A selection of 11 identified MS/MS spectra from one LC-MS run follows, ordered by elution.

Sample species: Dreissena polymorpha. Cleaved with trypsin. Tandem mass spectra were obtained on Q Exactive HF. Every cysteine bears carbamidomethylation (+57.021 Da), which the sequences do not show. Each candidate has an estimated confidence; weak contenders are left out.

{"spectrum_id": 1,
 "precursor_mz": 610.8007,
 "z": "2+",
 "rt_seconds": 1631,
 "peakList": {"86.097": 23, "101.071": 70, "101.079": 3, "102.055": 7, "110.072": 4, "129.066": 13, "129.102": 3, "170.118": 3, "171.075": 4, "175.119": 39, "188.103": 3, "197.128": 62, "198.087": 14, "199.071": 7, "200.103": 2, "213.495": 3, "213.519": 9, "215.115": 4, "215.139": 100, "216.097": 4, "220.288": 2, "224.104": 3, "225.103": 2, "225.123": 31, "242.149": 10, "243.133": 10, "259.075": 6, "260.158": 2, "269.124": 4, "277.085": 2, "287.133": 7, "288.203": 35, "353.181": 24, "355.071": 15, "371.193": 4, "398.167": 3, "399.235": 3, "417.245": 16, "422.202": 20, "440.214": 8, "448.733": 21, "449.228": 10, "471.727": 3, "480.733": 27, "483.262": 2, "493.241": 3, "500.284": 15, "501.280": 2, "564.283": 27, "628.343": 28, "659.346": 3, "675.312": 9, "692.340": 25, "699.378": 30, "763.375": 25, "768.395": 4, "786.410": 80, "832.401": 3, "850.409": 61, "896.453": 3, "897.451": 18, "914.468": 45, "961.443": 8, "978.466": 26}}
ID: EIQSAQM(ox)EIR
Conf.: 0.99
Modified residues: oxidation on M7; Protein: Peptidoglycan-recognition protein (DPMN_056893, A0A9D4CSJ6); Organism: Dreissena polymorpha
Fragment ions: 175.119 -> y1, 288.203 -> y2, 417.245 -> y3, 564.283 -> y4, 692.340 -> y5, 763.375 -> y6, 850.409 -> y7, 978.466 -> y8, 243.133 -> b2, 371.193 -> b3, 399.235 -> y3-H2O, 500.284 -> y4-CH4SO, 628.343 -> y5-CH4SO, 675.312 -> y5-NH3, 699.378 -> y6-CH4SO, 786.410 -> y7-CH4SO, 832.401 -> y7-H2O, 914.468 -> y8-CH4SO, 961.443 -> y8-NH3, 480.733 -> y8-H2O++, 225.123 -> b2-H2O, 353.181 -> b3-H2O, 440.214 -> b4-H2O, 102.055 -> a1, 215.139 -> a2, 188.103 -> internal QS-CO, 198.087 -> internal QS-H2O, 200.103 -> internal AQ, 216.097 -> internal QS, 242.149 -> internal IQ, 259.075 -> internal M(ox)E-H2O, 269.124 -> internal QSA-H2O, 277.085 -> internal M(ox)E, 287.133 -> internal QSA, 86.097 -> immonium L/I, 101.071 -> immonium Q

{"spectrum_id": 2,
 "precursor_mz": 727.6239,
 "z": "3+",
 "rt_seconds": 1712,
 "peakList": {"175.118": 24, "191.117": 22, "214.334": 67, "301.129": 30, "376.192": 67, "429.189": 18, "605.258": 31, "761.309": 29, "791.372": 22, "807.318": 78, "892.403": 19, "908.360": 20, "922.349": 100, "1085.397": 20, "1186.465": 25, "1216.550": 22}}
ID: YHQGQM(ox)FSTYDSDNDSNR
Conf.: 0.99
Modified residues: oxidation on M6; Protein: Fibrinogen C-terminal domain-containing protein (DPMN_165562, A0A9D4EXU6); Organism: Dreissena polymorpha
Fragment ions: 175.118 -> y1, 376.192 -> y3, 605.258 -> y5, 807.318 -> y7, 922.349 -> y8, 1085.397 -> y9, 1186.465 -> y10, 301.129 -> b2, 429.189 -> b3, 761.309 -> b6, 908.360 -> b7

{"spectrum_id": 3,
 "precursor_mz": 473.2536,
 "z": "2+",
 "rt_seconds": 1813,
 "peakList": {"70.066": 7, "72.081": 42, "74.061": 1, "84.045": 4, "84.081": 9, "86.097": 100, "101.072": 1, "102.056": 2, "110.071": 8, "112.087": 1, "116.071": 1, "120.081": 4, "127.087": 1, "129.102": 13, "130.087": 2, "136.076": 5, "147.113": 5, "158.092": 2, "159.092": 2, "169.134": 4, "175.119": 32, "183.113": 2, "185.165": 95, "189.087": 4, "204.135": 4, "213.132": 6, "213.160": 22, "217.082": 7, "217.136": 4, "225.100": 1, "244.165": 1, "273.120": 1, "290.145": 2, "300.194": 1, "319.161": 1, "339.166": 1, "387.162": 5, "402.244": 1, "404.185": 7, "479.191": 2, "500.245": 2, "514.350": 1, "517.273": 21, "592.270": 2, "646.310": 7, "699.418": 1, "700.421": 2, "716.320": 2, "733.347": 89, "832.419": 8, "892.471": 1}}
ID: LVSELNDR
Conf.: 0.99
Modified residues: none; Protein: VWFD domain-containing protein (DPMN_105036, A0A9D4H8U5); Organism: Dreissena polymorpha
Fragment ions: 175.119 -> y1, 290.145 -> y2, 404.185 -> y3, 517.273 -> y4, 646.310 -> y5, 733.347 -> y6, 832.419 -> y7, 213.160 -> b2, 300.194 -> b3, 158.092 -> y1-NH3, 273.120 -> y2-NH3, 387.162 -> y3-NH3, 500.245 -> y4-NH3, 716.320 -> y6-NH3, 185.165 -> a2, 189.087 -> internal SE-CO, 217.082 -> internal SE, 72.081 -> immonium V, 84.045 -> immonium E-H2O, 86.097 -> immonium L/I, 102.056 -> immonium E, 112.087 -> immonium R-NH3

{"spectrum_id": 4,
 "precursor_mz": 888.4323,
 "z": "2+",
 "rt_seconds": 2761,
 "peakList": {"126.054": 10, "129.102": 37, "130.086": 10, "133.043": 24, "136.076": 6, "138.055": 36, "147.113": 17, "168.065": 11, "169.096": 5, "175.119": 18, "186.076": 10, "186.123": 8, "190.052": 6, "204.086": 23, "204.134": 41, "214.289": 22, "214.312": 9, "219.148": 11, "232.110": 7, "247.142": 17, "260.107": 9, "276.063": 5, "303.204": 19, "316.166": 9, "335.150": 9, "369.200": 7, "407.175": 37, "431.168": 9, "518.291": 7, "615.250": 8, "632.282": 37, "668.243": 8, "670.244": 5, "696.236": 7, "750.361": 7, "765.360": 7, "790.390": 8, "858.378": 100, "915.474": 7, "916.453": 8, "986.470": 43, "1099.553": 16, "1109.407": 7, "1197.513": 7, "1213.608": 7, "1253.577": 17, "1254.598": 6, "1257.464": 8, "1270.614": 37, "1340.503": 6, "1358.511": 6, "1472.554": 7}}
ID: VFCVGNIKPEPAECR
Conf.: 0.99
Modified residues: only the fixed ones; Protein: C3/C5 convertase (DPMN_149684, A0A9D4J5J2); Organism: Dreissena polymorpha
Fragment ions: 175.119 -> y1, 335.150 -> y2, 632.282 -> y5, 858.378 -> y7, 986.470 -> y8, 1099.553 -> y9, 1213.608 -> y10, 1270.614 -> y11, 765.360 -> y13++, 247.142 -> b2, 407.175 -> b3, 790.390 -> b7, 615.250 -> y5-NH3, 1253.577 -> y11-NH3, 219.148 -> a2, 169.096 -> internal PA, 232.110 -> internal CV-CO, 260.107 -> internal CV, 431.168 -> internal CVGN, 133.043 -> immonium C(cam)

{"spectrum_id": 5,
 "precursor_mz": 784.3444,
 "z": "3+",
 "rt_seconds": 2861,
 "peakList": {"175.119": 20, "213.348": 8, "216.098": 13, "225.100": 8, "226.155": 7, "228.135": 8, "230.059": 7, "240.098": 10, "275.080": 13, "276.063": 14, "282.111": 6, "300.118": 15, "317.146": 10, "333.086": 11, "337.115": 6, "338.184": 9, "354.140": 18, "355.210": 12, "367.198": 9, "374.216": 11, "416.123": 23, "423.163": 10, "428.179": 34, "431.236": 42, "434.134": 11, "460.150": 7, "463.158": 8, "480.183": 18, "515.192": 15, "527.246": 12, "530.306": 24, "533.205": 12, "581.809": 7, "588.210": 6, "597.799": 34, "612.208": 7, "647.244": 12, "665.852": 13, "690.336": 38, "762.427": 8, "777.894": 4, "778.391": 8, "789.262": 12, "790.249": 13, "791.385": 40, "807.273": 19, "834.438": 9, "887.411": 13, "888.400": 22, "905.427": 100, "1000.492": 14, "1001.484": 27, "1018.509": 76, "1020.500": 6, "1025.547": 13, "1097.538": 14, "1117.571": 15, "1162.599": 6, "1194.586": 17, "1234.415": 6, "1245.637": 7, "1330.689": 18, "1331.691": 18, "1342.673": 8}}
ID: CDGTVNCPSDQVINTCVGAQR
Conf.: 0.99
Modified residues: only the fixed ones; Protein: Uncharacterized protein (DPMN_031328, A0A9D4M2D1); Organism: Dreissena polymorpha
Fragment ions: 175.119 -> y1, 374.216 -> y3, 431.236 -> y4, 530.306 -> y5, 690.336 -> y6, 791.385 -> y7, 905.427 -> y8, 1018.509 -> y9, 1117.571 -> y10, 1245.637 -> y11, 276.063 -> b2, 333.086 -> b3, 434.134 -> b4, 533.205 -> b5, 647.244 -> b6, 807.273 -> b7, 887.411 -> y8-H2O, 888.400 -> y8-NH3, 1000.492 -> y9-H2O, 1001.484 -> y9-NH3, 416.123 -> b4-H2O, 515.192 -> b5-H2O, 789.262 -> b7-H2O, 790.249 -> b7-NH3, 216.098 -> internal NT, 228.135 -> internal QV, 275.080 -> internal NC, 282.111 -> internal PSD-H2O, 300.118 -> internal PSD, 428.179 -> internal PSDQ, 460.150 -> internal CPSD, 527.246 -> internal PSDQV

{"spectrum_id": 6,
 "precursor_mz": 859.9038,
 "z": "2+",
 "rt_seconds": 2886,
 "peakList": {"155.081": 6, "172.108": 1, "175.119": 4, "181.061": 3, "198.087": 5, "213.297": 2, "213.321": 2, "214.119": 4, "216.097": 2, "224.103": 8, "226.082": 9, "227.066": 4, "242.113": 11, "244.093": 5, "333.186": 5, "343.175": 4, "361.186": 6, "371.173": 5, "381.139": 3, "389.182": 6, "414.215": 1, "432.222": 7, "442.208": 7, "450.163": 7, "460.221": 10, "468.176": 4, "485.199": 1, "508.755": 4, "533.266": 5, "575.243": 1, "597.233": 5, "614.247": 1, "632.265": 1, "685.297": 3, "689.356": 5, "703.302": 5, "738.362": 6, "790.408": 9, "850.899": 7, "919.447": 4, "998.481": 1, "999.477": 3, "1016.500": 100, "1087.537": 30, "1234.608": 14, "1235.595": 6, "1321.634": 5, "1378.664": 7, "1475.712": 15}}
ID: QDPGSFAPETGVAEASR
Conf.: 0.99
Modified residues: none; Protein: Maltase (DPMN_083432, A0A9D3Y8W0); Organism: Dreissena polymorpha
Fragment ions: 175.119 -> y1, 333.186 -> y3, 533.266 -> y5, 689.356 -> y7, 790.408 -> y8, 919.447 -> y9, 460.221 -> y9++, 1016.500 -> y10, 508.755 -> y10++, 1087.537 -> y11, 1234.608 -> y12, 1321.634 -> y13, 1378.664 -> y14, 1475.712 -> y15, 738.362 -> y15++, 244.093 -> b2, 485.199 -> b5, 632.265 -> b6, 703.302 -> b7, 998.481 -> y10-H2O, 999.477 -> y10-NH3, 226.082 -> b2-H2O, 227.066 -> b2-NH3, 381.139 -> b4-NH3, 468.176 -> b5-NH3, 614.247 -> b6-H2O, 685.297 -> b7-H2O, 216.097 -> a2, 850.899 -> precursor-H2O++, 155.081 -> internal PG, 224.103 -> internal PGS-H2O, 242.113 -> internal PGS, 389.182 -> internal PGSF

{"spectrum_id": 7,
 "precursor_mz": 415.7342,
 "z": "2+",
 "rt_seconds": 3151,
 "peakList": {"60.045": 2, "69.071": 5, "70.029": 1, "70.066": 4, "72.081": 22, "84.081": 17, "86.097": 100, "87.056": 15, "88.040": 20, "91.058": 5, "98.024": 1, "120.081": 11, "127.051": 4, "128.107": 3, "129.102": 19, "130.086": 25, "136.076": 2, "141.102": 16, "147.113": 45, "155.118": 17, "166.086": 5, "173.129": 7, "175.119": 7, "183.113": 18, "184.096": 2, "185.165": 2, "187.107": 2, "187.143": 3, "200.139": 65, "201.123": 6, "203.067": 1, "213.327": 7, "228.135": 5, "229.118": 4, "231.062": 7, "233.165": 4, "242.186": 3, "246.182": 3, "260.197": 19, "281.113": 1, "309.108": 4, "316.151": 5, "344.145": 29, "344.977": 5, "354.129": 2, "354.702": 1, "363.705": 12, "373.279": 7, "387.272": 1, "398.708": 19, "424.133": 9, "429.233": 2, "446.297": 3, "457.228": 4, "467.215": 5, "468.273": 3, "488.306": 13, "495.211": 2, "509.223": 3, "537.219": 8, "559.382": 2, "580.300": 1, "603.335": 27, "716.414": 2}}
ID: NIDDLIK
Conf.: 0.99
Modified residues: none
Fragment ions: 147.113 -> y1, 260.197 -> y2, 373.279 -> y3, 488.306 -> y4, 603.335 -> y5, 716.414 -> y6, 228.135 -> b2, 129.102 -> y1-H2O, 130.086 -> y1-NH3, 242.186 -> y2-H2O, 87.056 -> a1, 200.139 -> a2, 201.123 -> internal ID-CO, 203.067 -> internal DD-CO, 229.118 -> internal ID, 231.062 -> internal DD, 344.145 -> internal IDD, 457.228 -> internal IDDL, 84.081 -> immonium K-NH3, 86.097 -> immonium L/I, 88.040 -> immonium D

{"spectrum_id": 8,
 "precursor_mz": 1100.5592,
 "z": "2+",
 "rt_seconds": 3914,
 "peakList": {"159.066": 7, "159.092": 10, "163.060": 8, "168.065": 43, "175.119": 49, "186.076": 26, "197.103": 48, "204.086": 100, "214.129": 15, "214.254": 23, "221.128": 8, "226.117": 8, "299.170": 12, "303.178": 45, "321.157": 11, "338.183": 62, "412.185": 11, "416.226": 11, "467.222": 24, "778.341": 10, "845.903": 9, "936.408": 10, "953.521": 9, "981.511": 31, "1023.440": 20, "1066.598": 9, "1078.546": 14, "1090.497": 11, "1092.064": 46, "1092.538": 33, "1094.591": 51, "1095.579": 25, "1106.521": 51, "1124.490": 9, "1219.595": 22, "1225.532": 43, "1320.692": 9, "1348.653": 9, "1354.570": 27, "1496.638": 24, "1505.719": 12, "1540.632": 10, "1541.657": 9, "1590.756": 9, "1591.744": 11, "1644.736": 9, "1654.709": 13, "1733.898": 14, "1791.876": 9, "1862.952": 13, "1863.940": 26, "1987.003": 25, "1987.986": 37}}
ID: GRPVTVNQEIPQWVEEYR
Conf.: 0.90
Modified residues: none; Protein: Uncharacterized protein (DPMN_153806, A0A9D4FQK8); Organism: Dreissena polymorpha
Fragment ions: 175.119 -> y1, 338.183 -> y2, 467.222 -> y3, 1106.521 -> y8, 1219.595 -> y9, 1348.653 -> y10, 1590.756 -> y12, 1987.003 -> y16, 214.129 -> b2, 981.511 -> b9, 1094.591 -> b10, 1733.898 -> b15, 1862.952 -> b16, 321.157 -> y2-NH3, 197.103 -> b2-NH3, 953.521 -> a9, 1066.598 -> a10, 1092.064 -> precursor-NH3++, 226.117 -> internal PQ, 159.092 -> immonium W, 1863.940 -> b16 isotope

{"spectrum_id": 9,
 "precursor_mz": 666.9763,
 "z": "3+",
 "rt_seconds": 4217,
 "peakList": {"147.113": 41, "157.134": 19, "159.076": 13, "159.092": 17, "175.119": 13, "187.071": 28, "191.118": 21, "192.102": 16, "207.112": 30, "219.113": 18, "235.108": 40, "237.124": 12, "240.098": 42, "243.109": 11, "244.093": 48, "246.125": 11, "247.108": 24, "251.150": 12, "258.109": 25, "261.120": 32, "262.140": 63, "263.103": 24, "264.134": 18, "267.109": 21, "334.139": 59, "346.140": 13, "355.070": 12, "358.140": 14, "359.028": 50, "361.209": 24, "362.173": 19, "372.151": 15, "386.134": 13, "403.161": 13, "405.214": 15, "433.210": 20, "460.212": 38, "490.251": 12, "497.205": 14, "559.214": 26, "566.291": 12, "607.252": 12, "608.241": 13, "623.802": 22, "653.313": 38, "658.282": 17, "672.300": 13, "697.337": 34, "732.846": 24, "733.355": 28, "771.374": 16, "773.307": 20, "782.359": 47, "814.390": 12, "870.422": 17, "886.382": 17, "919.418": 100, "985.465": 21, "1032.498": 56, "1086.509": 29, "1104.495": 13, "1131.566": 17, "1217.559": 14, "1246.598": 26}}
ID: GGEQYAFDVIHEYEVDK
Conf.: 0.99
Modified residues: none; Protein: Uncharacterized protein (DPMN_187041, A0A9D4I8P9); Organism: Dreissena polymorpha
Fragment ions: 147.113 -> y1, 262.140 -> y2, 361.209 -> y3, 490.251 -> y4, 653.313 -> y5, 782.359 -> y6, 919.418 -> y7, 460.212 -> y7++, 1032.498 -> y8, 1131.566 -> y9, 566.291 -> y9++, 1246.598 -> y10, 623.802 -> y10++, 697.337 -> y11++, 814.390 -> y13++, 244.093 -> b3, 372.151 -> b4, 1217.559 -> b11, 159.076 -> internal GE-CO, 187.071 -> internal GE, 191.118 -> internal AF-CO, 207.112 -> internal YA-CO, 219.113 -> internal AF, 235.108 -> internal YA, 240.098 -> internal EQ-H2O, 251.150 -> internal IH, 258.109 -> internal EQ, 263.103 -> internal FD, 267.109 -> internal HE, 334.139 -> internal AFD, 362.173 -> internal FDV, 433.210 -> internal AFDV, 497.205 -> internal YAFD, 559.214 -> internal HEYE

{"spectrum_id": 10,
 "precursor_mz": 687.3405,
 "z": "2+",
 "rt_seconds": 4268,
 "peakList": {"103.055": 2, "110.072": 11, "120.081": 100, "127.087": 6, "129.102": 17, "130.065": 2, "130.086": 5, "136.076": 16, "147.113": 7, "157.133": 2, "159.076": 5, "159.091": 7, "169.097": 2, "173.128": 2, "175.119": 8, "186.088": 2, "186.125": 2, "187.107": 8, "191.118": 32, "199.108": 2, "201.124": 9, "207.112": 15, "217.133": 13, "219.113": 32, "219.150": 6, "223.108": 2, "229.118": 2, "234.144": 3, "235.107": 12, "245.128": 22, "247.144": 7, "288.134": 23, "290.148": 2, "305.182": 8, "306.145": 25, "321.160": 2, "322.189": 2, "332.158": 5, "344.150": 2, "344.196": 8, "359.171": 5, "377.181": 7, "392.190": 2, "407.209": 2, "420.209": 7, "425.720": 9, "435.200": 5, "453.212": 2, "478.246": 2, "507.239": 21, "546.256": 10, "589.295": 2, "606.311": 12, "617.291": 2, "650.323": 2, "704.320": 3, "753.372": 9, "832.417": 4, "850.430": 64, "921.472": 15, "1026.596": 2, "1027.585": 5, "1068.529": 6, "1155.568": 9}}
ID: FASFAPFVSDASK
Conf.: 0.99
Modified residues: none; Protein: Uncharacterized protein (DPMN_118122, A0A9D4JN80); Organism: Dreissena polymorpha
Fragment ions: 147.113 -> y1, 234.144 -> y2, 305.182 -> y3, 420.209 -> y4, 507.239 -> y5, 606.311 -> y6, 753.372 -> y7, 850.430 -> y8, 425.720 -> y8++, 921.472 -> y9, 1068.529 -> y10, 1155.568 -> y11, 219.113 -> b2, 306.145 -> b3, 453.212 -> b4, 129.102 -> y1-H2O, 130.086 -> y1-NH3, 832.417 -> y8-H2O, 288.134 -> b3-H2O, 435.200 -> b4-H2O, 191.118 -> a2, 159.076 -> internal AS, 169.097 -> internal AP, 187.107 -> internal VS, 207.112 -> internal SF-CO, 217.133 -> internal PF-CO, 219.150 -> internal FV-CO, 235.107 -> internal SF, 245.128 -> internal PF, 247.144 -> internal FV, 344.196 -> internal PFV, 377.181 -> internal ASFA, 546.256 -> internal PFVSD, 617.291 -> internal PFVSDA, 120.081 -> immonium F

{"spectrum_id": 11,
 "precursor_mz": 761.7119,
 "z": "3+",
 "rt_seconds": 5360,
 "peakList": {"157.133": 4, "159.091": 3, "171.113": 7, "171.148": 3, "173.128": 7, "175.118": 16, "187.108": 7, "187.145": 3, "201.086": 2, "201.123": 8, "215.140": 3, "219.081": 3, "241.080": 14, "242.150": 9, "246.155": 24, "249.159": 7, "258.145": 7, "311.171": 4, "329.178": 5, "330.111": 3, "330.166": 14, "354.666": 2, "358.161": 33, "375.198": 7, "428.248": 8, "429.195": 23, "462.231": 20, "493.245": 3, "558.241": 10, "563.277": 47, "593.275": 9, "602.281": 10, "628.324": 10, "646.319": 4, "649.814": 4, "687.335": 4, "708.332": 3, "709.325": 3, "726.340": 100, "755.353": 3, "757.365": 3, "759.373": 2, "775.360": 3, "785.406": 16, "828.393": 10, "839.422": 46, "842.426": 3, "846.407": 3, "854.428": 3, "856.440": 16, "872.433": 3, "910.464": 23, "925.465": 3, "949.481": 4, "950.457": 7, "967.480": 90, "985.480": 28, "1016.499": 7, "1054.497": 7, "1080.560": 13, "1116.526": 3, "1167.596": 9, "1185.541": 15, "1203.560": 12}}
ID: (ac)-TDVAEKVAEMSLGALYTSEAR
Conf.: 0.99
Modified residues: acetylation on the N-terminus; Protein: Asparagine--tRNA ligase, cytoplasmic (DPMN_115453, A0A9D4QSH3); Organism: Dreissena polymorpha
Fragment ions: 175.118 -> y1, 246.155 -> y2, 375.198 -> y3, 462.231 -> y4, 563.277 -> y5, 726.340 -> y6, 839.422 -> y7, 910.464 -> y8, 967.480 -> y9, 1080.560 -> y10, 1167.596 -> y11, 649.814 -> y12++, 358.161 -> b3, 429.195 -> b4, 558.241 -> b5, 785.406 -> b7, 856.440 -> b8, 985.480 -> b9, 493.245 -> b9++, 1116.526 -> b10, 1203.560 -> b11, 602.281 -> b11++, 687.335 -> b13++, 708.332 -> y6-H2O, 354.666 -> y6-H2O++, 949.481 -> y9-H2O, 950.457 -> y9-NH3, 854.428 -> y16-H2O++, 241.080 -> b2-H2O, 1185.541 -> b11-H2O, 593.275 -> b11-H2O++, 330.166 -> a3, 171.113 -> internal VA, 173.128 -> internal SL-CO, 201.086 -> internal AE, 201.123 -> internal SL, 219.081 -> internal MS, 242.150 -> internal LGA, 258.145 -> internal EK, 311.171 -> internal AEK-H2O, 329.178 -> internal AEK, 428.248 -> internal VAEK